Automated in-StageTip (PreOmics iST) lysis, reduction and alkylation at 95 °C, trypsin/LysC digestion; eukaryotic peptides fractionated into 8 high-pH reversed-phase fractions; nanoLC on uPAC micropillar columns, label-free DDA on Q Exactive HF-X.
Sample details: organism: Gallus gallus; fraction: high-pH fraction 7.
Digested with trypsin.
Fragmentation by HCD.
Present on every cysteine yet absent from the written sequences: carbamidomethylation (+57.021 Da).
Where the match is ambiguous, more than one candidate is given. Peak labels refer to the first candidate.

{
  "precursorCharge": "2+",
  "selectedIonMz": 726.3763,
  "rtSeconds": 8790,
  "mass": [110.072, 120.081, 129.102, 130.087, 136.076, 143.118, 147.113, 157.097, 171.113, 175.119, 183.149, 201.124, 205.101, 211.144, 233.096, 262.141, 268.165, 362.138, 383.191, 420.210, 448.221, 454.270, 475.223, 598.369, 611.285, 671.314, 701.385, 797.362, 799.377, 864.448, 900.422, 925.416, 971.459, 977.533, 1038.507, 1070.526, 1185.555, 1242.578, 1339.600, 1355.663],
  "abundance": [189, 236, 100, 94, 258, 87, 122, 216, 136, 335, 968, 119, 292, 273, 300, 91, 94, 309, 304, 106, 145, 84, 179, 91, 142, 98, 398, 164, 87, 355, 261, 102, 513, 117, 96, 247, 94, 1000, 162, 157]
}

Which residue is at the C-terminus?
K = lysine.

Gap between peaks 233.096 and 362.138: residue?
Subtraction gives 129.042, which matches the residue mass of glutamate (E) (129.043).

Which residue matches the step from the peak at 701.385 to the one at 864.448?
A difference of 163.063 is observed; it matches tyrosine (Y), residue mass 163.063.

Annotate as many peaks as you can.
147.113 = y1, 420.210 = y4, 701.385 = y7, 864.448 = y8, 977.533 = y9, 233.096 = b2, 362.138 = b3, 475.223 = b4, 129.102 = y1-H2O, 130.087 = y1-NH3, 205.101 = a2, 136.076 = imm. Y

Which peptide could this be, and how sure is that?
TMELIYPLATN[Deamidated]GK
Confidence in the match: fairly high, 90%
Other contenders: nothing close

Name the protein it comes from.
Leucyl-cystinyl aminopeptidase (LNPEP, A0A8V0YL83, Gallus gallus), residues 157 to 169.